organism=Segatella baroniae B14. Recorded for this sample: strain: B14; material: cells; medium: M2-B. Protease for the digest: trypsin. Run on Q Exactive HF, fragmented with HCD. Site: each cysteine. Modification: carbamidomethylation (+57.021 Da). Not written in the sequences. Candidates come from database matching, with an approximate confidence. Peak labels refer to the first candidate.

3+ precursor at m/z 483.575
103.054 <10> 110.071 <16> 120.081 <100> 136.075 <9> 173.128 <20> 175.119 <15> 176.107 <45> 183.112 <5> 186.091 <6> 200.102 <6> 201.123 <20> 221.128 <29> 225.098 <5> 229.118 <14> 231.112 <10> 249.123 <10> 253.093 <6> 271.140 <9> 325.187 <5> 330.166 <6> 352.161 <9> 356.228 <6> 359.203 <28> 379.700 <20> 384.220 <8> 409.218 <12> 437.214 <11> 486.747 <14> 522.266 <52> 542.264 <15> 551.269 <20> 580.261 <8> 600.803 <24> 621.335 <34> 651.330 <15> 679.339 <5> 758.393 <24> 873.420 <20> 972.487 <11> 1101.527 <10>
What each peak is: {"175.12": "y1 +R", "359.20": "y3 +PS", "522.27": "y4 +Y", "621.34": "y5 +V", "758.39": "y6 +H", "379.70": "y6^2+", "873.42": "y7 +D", "437.21": "y7^2+", "972.49": "y8 +V", "486.75": "y8^2+", "1101.53": "y9 +E", "551.27": "y9^2+", "600.80": "y10^2+ +V", "651.33": "y11^2+ +T", "249.12": "b2 +FT", "542.26": "y9-18^2+", "231.11": "b2-18", "221.13": "a2", "173.13": "internal TV-28", "183.11": "internal TV-18", "201.12": "internal TV", "225.10": "internal DH-28", "229.12": "internal VE", "253.09": "internal DH", "330.17": "internal TVE", "352.16": "internal VDH", "110.07": "imm. H", "120.08": "imm. F", "136.08": "imm. Y"}
First choice: FTVEVDHVYPSR, confident
Modified residues: none; Elemental formula: C66H97N17O20; Calculated mass: 1447.7096 Da; Intensity explained: 83%; Protein: Uncharacterized protein (PBR_1829, D8DUS7); Precursor neutral mass: 1447.703 Da; Residues whose order the peaks leave open: P10-S11